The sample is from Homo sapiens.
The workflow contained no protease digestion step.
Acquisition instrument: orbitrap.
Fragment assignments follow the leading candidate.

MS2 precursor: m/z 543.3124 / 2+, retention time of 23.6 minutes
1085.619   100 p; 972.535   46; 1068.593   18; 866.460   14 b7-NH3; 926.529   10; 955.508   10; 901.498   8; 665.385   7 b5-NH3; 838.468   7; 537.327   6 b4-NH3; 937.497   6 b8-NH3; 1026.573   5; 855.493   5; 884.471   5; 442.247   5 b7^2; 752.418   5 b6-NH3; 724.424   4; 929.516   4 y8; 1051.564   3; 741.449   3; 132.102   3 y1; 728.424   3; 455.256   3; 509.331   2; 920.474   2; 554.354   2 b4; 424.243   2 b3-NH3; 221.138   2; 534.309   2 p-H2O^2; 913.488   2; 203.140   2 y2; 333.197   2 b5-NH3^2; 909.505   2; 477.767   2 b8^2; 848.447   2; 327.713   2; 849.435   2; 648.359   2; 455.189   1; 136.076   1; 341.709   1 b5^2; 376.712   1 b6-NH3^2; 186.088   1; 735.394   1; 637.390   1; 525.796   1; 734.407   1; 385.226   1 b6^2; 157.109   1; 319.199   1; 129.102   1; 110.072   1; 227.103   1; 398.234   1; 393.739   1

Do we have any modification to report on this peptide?
Modifications to report: none.

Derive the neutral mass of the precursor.
1084.610 Da, found by subtracting 1.00728 from the m/z and multiplying the difference by 2.

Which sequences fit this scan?
RQRLQSNAL
Conf.: 99%

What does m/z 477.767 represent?
The m/z 477.767 peak is b8^2, meaning the first 8 residues (RQRLQSNA), charge 2+.

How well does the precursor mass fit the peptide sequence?
By calculation the m/z is 543.3123, which means an error of +0.1 ppm.